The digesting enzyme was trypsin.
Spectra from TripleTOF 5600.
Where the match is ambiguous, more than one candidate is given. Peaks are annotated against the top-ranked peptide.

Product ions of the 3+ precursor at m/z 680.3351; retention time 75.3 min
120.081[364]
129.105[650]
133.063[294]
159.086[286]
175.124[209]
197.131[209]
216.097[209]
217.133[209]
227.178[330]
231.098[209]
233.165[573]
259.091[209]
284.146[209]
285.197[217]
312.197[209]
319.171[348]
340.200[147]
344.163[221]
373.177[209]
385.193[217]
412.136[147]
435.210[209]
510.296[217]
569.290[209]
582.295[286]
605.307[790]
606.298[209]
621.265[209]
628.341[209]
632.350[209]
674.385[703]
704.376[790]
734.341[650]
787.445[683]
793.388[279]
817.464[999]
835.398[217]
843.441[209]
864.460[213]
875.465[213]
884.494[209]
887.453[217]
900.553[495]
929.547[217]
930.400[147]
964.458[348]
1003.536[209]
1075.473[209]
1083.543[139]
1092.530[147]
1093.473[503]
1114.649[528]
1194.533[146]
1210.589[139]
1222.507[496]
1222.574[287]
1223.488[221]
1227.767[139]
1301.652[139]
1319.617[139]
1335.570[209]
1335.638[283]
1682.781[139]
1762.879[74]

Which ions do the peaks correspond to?
120.081 is imm(F) | 435.210 is y3 | 605.307 is y5 | 621.265 is b5 | 704.376 is y6 | 734.341 is b6 | 817.464 is y7 | 835.398 is b7 | 1075.473 is b9-H2O | 1093.473 is b9 | 1194.533 is a10 | 1222.507 is b10

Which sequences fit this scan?
FRSDDITEEELVGLMER
Reliability: fairly confident, 90%

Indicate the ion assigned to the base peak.
m/z 817.464 corresponds to y7, i.e. the last 7 residues (LVGLMER), charge 1+.